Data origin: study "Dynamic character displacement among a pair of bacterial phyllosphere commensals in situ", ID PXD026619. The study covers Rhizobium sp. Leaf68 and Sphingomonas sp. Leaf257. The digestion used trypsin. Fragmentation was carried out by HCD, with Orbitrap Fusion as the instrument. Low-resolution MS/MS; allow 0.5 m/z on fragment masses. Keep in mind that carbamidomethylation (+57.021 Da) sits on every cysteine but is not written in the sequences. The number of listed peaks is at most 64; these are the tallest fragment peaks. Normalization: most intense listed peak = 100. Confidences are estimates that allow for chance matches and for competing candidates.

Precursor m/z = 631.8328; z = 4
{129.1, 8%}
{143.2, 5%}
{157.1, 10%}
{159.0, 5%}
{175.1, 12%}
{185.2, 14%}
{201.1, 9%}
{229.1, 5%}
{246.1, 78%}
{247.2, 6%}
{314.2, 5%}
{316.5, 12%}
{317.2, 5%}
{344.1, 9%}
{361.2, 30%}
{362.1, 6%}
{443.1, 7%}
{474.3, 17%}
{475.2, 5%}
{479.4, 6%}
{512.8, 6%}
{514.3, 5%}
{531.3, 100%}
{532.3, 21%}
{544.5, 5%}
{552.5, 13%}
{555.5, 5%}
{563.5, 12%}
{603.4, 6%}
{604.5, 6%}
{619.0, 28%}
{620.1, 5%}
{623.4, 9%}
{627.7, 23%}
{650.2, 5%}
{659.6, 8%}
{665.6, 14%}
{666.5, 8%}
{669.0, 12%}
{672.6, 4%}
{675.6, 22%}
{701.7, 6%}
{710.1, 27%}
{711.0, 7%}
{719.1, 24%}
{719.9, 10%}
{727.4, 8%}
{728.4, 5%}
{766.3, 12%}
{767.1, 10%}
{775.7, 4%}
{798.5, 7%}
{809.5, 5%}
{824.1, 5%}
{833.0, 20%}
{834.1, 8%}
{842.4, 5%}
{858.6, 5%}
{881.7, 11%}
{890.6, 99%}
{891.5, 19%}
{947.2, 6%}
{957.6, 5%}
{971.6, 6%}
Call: LAEEKGVMLHQLSIDDLTGIDAR
Confidence: very strong
Modifications: none
Chemical formula: C108H182N30O37S
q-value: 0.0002
Fragment ions:
  157.1 a2 or y1-H2O
  175.1 y1
  185.2 b2
  246.1 y2
  314.2 b3
  344.1 y3-NH3
  361.2 y3
  362.1 y3 iso1
  443.1 b4
  474.3 y4
  475.2 y4 iso1
  514.3 y5-NH3
  531.3 y5
  532.3 y5 iso1
  619.0 b11^2+
  665.6 b18^3+
  675.6 b12^2+
  710.1 b13-H2O^2+
  719.1 b13^2+
  833.0 b15^2+
  842.4 y8-H2O
  858.6 b8
  890.6 b16^2+
  947.2 b17^2+
  971.6 b9